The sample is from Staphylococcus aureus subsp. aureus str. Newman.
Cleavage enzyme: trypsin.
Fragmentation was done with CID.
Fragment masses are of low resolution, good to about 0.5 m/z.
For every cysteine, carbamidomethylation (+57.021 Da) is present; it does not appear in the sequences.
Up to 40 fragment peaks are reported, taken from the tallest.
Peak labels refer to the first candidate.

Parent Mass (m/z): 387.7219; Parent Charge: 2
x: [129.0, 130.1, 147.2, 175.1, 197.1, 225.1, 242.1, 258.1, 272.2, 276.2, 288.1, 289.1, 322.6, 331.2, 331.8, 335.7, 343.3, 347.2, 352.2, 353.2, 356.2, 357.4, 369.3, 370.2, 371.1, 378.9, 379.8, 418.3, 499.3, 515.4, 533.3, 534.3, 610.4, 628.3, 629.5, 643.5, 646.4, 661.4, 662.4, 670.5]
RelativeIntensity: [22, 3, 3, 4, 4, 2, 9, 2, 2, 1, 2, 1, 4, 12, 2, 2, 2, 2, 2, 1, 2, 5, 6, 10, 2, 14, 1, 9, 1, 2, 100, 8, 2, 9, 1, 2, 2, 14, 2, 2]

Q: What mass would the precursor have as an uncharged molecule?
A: By the relation M = (m/z − 1.00728) × 2, M is 773.429 Da.

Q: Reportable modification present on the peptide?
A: The answer is no.

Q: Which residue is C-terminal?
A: It is lysine (K).

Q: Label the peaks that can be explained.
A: 147.2 = y(1); 347.2 = y(3); 418.3 = y(4); 533.3 = y(5); 661.4 = y(6); 331.2 = y(6)(2+); 242.1 = b(2); 357.4 = b(3); 628.3 = b(6); 129.0 = y(1)-H2O; 378.9 = precursor-H2O(2+); 534.3 = y(5) iso1; 629.5 = b(6) iso1; 662.4 = y(6) iso1

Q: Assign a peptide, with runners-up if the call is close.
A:
#1 LKDAAEK | 99%

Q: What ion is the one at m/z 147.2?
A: The peak at m/z 147.2 belongs to y(1), i.e. the last residue (K), charge 1+.

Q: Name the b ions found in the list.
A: b2, b3 and b6.

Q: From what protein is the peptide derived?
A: Chaperone protein DnaK (dnaK, A6QHC3), residues 232 to 238.

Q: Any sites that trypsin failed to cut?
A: Uncut after K2; total 1.